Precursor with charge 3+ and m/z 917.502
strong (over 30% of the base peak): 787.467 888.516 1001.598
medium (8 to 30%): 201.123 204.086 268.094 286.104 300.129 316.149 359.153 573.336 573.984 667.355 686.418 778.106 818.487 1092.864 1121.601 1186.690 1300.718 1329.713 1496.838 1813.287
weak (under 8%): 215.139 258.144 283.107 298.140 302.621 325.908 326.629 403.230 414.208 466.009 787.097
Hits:
  LSDPANWLKIDPVNGQITTIAVLDR selected as M+1 (90%)
Modified residues: none
Elemental formula: C123H201N33O38
Theoretical neutral mass: 2748.4810 Da
Matched intensity: 63%
Cleavages seen: 10 of 24
Protein's organism: Homo sapiens
Residues whose order the peaks leave open: L1-S2, P4-D11, P12-V13, N14-Q16, A21-V22, L23-R25
Marked peaks: 403.230 y3, 573.336 y5, 686.418 y6, 787.467 y7, 888.516 y8, 1001.598 y9, 1300.718 y12, 1496.838 y14, 201.123 b2, 316.149 b3, 298.140 b3-18, 1121.601 b10-17, 215.139 IT internal, 300.129 NGQ internal

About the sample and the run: The biological source of the sample is Homo sapiens. Protein cleavage by trypsin. Fragmentation mode: HCD.